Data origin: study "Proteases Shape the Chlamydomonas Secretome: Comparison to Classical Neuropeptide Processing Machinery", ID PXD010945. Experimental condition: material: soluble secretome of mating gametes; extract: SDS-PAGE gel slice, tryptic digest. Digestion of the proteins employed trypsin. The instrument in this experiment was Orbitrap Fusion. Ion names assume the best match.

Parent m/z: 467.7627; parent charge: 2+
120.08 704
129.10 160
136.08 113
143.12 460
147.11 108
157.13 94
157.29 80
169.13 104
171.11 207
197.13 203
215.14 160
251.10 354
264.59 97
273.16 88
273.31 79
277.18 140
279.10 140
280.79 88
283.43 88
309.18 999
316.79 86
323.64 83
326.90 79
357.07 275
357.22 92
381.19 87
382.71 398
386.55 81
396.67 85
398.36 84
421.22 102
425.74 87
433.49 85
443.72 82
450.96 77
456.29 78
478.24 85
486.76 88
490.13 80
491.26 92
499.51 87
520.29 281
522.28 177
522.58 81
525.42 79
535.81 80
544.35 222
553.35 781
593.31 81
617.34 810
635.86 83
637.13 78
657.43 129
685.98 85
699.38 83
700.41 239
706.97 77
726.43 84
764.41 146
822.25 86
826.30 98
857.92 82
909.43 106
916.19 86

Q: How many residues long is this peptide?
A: Length: 8 residues.

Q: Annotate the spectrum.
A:
421.22: y3 +VM(+15.99)R
520.29: y4 +V
617.34: y5 +P
309.18: y5++
764.41: y6 +F
382.71: y6++
171.11: b2 +AV
357.22: y3-CH4SO
456.29: y4-CH4SO
553.35: y5-CH4SO
277.18: y5-CH4SO++
700.41: y6-CH4SO
143.12: a2
120.08: imm. F

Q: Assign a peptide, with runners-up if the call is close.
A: AVFPVVM(+15.99)R
Probability: 0.99
Competing matches: none

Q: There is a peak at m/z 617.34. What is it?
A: The ion at m/z 617.34 is y5, corresponding to the last 5 residues (PVVMR), charge 1+.

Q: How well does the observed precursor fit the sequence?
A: Error +0.3 ppm vs. calculated m/z 467.7626.